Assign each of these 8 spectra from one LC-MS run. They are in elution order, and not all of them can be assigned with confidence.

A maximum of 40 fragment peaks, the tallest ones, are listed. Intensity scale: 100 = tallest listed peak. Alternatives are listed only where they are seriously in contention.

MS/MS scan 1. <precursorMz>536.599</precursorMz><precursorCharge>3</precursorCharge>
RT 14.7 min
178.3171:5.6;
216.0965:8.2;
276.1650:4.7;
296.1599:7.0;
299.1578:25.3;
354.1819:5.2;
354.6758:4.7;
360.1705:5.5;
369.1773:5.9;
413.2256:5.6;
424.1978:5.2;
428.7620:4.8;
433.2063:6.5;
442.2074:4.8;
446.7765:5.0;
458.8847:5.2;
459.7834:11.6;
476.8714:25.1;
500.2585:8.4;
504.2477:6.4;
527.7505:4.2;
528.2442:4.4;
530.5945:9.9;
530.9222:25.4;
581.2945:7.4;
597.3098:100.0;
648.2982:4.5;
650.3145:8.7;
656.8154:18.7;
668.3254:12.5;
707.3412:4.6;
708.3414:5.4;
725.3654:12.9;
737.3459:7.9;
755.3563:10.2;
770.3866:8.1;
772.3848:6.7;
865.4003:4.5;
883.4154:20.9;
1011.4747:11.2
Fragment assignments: 276.1650 is y2+ +TR; 413.2256 is y3+ +H; 500.2585 is y4+ +S; 597.3098 is y5+ +P; 299.1578 is y5++; 725.3654 is y6+ +Q; 656.8154 is y12++; 707.3412 is y13++ +T; 504.2477 is y14+++ +P; 296.1599 is b3+ +PPT; 581.2945 is b6+ +PST; 668.3254 is b7+ +S; 755.3563 is b8+ +S; 883.4154 is b9+ +Q; 1011.4747 is b10+ +Q; 708.3414 is y6-NH3+; 354.1819 is y6-H2O++; 354.6758 is y6-NH3++; 648.2982 is y12-NH3++; 650.3145 is b7-H2O+; 737.3459 is b8-H2O+; 865.4003 is b9-H2O+; 530.5945 is parent-H2O+++; 530.9222 is parent-NH3+++; 216.0965 is SQ internal
ID: PPTPSTSSQQPSHTR
Est. probability: 0.99
Molecular formula: C66H106N22O25; Intensity explained: 76%; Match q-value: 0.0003

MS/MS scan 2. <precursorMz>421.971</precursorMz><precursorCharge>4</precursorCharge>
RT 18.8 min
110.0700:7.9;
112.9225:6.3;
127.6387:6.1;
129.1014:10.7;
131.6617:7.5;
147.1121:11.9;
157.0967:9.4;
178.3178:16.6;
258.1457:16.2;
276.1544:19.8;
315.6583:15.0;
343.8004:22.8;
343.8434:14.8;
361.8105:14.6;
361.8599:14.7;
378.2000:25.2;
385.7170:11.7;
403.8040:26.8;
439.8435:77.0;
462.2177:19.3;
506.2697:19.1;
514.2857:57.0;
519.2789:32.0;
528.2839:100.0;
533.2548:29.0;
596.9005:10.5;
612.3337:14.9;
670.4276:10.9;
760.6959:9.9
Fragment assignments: 147.1121 is y1+ +K; 276.1544 is y2+ +E; 462.2177 is y4+ +AD; 533.2548 is y5+ +A; 315.6583 is y6++ +P; 385.7170 is b7++; 528.2839 is b10++ +PTS; 612.3337 is b12++ +PA; 129.1014 is y1-H2O+; 258.1457 is y2-H2O+; 519.2789 is b10-H2O++
ID: AREGLSRPTSPAADEK
Est. probability: 0.90
Molecular formula: C69H117N23O26; Intensity explained: 44%; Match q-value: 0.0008

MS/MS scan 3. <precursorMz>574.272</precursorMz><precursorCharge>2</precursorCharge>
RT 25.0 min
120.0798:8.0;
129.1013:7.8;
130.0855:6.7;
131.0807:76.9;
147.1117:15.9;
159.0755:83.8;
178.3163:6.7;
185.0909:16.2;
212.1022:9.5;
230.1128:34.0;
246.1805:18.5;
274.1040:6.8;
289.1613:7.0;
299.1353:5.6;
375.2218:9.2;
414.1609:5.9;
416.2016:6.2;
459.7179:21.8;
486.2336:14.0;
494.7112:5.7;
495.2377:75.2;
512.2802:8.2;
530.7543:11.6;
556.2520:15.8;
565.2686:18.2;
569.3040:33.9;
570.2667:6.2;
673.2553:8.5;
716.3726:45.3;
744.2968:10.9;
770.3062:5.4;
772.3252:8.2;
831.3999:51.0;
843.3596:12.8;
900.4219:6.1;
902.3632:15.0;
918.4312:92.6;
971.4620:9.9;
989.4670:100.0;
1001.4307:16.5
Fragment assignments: 147.1117 is y1+ +K; 246.1805 is y2+ +V; 375.2218 is y3+ +E; 512.2802 is y4+ +H; 569.3040 is y5+ +G; 716.3726 is y6+ +F; 831.3999 is y7+ +D; 416.2016 is y7++; 918.4312 is y8+ +S; 459.7179 is y8++; 989.4670 is y9+ +A; 495.2377 is y9++; 530.7543 is y10++ +A; 159.0755 is b2+ +SA; 230.1128 is b3+ +A; 902.3632 is b9+; 1001.4307 is b10+ +V; 129.1013 is y1-H2O+; 130.0855 is y1-NH3+; 900.4219 is y8-H2O+; 971.4620 is y9-H2O+; 486.2336 is y9-H2O++; 212.1022 is b3-H2O+; 299.1353 is b4-H2O+; 414.1609 is b5-H2O+; 131.0807 is a2+; 565.2686 is parent-H2O++; 274.1040 is ASD internal; 120.0798 is immonium F
ID: SAASDFGHEVK
Est. probability: 0.99
Molecular formula: C49H74N14O18; Intensity explained: 89%; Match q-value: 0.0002

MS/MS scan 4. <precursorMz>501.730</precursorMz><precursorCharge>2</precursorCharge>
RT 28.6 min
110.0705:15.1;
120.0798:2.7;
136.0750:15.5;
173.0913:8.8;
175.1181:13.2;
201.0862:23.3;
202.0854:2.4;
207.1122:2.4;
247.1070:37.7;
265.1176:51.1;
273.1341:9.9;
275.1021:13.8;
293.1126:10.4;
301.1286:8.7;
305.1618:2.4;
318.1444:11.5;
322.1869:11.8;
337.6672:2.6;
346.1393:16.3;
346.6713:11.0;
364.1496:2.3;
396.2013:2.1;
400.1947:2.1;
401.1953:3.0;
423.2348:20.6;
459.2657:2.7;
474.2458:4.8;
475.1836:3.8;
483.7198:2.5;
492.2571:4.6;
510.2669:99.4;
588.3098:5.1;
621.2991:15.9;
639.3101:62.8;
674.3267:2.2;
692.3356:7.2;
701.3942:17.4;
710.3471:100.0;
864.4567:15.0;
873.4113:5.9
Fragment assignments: 175.1181 is y1+ +R; 322.1869 is y2+ +F; 423.2348 is y3+ +T; 510.2669 is y4+ +S; 639.3101 is y5+ +E; 710.3471 is y6+ +A; 873.4113 is y7+ +Y; 293.1126 is b2+ +EY; 364.1496 is b3+ +A; 305.1618 is y2-NH3+; 492.2571 is y4-H2O+; 621.2991 is y5-H2O+; 692.3356 is y6-H2O+; 346.6713 is y6-H2O++; 275.1021 is b2-H2O+; 346.1393 is b3-H2O+; 475.1836 is b4-H2O+; 265.1176 is a2+; 173.0913 is AE-CO internal; 201.0862 is AE internal; 120.0798 is immonium F; 136.0750 is immonium Y
ID: EYAESTFR
Est. probability: 0.99
Molecular formula: C44H63N11O16; Intensity explained: 77%; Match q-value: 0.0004

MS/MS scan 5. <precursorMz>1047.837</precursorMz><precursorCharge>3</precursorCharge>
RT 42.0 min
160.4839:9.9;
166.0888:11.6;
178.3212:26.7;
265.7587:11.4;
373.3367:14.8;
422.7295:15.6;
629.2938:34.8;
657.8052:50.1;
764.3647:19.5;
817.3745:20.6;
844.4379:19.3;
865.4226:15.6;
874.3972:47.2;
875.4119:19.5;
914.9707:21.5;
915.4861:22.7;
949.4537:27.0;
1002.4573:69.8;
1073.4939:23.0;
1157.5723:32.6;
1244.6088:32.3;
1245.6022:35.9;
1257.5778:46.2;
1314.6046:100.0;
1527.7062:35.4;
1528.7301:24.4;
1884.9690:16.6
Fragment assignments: 817.3745 is y8+; 874.3972 is y9+ +G; 1002.4573 is y11+ +GA; 1073.4939 is y12+ +A; 1257.5778 is y14+ +PS; 629.2938 is y14++; 1314.6046 is y15+ +G; 657.8052 is y15++; 1527.7062 is y18+ +GGV; 764.3647 is y18++; 949.4537 is y22++; 844.4379 is b7+; 1157.5723 is b12+; 1244.6088 is b13+ +S; 1245.6022 is b13+ isotope
ID: RM(+15.99)VELQAAGGGASPSSVGGVGPSAGAGGGEEAAQR
Est. probability: 0.90
Molecular formula: C126H209N43O49S; Intensity explained: 74%; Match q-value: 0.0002; Protein's organism: Rhodotorula toruloides

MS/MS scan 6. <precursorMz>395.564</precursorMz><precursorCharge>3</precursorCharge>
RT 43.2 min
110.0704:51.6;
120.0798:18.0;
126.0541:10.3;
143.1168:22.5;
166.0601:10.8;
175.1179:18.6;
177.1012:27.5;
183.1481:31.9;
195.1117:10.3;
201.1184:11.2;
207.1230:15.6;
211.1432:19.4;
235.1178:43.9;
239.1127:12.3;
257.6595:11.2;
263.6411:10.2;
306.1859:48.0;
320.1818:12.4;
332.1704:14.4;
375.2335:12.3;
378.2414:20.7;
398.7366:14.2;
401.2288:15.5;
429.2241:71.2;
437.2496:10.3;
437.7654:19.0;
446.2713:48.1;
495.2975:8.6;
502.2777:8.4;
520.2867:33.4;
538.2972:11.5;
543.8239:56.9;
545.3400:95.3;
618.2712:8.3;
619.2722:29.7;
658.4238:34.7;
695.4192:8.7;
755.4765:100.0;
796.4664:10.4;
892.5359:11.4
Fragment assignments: 695.4192 is y7+; 796.4664 is y8+ +T; 398.7366 is y8++; 177.1012 is a2+; 110.0704 is immonium H; 120.0798 is immonium F
ID: GFIATGAHIVAK
Est. probability: 0.60
Runners-up: anything else, probability 0.40

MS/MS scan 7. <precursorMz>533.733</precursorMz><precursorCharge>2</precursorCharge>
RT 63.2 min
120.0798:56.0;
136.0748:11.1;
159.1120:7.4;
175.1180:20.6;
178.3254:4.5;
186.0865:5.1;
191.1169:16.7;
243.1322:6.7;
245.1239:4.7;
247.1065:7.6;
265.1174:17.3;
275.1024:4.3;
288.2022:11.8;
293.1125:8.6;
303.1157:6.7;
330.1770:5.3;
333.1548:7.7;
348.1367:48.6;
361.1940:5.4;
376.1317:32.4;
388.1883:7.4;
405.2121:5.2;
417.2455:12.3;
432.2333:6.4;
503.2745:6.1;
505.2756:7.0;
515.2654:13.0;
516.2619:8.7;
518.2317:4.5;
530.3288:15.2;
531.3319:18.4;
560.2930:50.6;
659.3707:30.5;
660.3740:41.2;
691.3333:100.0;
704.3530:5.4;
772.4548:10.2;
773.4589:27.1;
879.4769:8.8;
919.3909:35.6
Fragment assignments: 175.1180 is y1+ +R; 361.1940 is y2+ +W; 432.2333 is y3+ +A; 503.2745 is y4+ +A; 560.2930 is y5+ +G; 691.3333 is y6+ +M; 919.3909 is y7+ +C(+125.05); 376.1317 is b2+ +FC(+125.05); 348.1367 is a2+; 120.0798 is immonium F
ID: FC(+125.05)MGAAWR
Est. probability: 0.99
Molecular formula: C48H67N13O11S2; Intensity explained: 52%; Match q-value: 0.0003

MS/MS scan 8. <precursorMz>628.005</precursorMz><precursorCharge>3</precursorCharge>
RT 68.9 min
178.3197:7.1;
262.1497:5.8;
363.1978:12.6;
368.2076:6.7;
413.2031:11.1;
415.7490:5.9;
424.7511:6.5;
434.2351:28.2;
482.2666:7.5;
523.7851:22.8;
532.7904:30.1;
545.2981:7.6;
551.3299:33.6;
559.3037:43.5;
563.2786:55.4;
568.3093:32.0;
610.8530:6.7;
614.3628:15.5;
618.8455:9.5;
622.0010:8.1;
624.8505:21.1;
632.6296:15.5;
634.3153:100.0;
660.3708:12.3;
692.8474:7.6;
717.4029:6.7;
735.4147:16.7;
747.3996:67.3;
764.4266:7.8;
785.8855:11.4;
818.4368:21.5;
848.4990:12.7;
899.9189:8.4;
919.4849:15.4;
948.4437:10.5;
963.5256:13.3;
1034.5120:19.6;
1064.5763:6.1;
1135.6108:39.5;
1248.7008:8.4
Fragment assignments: 262.1497 is y2+ +SR; 363.1978 is y3+ +T; 434.2351 is y4+ +A; 563.2786 is y5+ +E; 634.3153 is y6+ +A; 747.3996 is y7+ +L; 818.4368 is y8+ +A; 919.4849 is y9+ +T; 1034.5120 is y10+ +D; 551.3299 is b5+; 735.4147 is b7+ +PS; 368.2076 is b7++; 848.4990 is b8+ +I; 424.7511 is b8++; 963.5256 is b9+ +D; 482.2666 is b9++; 1064.5763 is b10+ +T; 532.7904 is b10++; 1135.6108 is b11+ +A; 568.3093 is b11++; 1248.7008 is b12+ +L; 624.8505 is b12++; 660.3708 is b13++ +A; 717.4029 is b7-H2O+; 415.7490 is b8-H2O++; 523.7851 is b10-H2O++; 559.3037 is b11-H2O++; 622.0010 is parent-H2O+++; 413.2031 is PSID internal
ID: SRPPLPSIDTALAEATSR
Est. probability: 0.99
Molecular formula: C80H136N24O28; Intensity explained: 86%; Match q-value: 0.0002

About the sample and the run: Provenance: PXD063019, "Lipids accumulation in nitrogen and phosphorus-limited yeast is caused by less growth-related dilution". The study's record names Yarrowia lipolytica and Rhodotorula toruloides. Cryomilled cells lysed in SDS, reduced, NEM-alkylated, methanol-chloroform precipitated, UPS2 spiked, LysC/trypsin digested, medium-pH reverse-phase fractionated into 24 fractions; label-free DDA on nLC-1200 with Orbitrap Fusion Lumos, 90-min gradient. The sample: strain: IFO0880; material: cells; method: label-free data-dependent acquisition, Orbitrap Fusion Lumos. Digestion protease: trypsin. Fragmentation was done with HCD.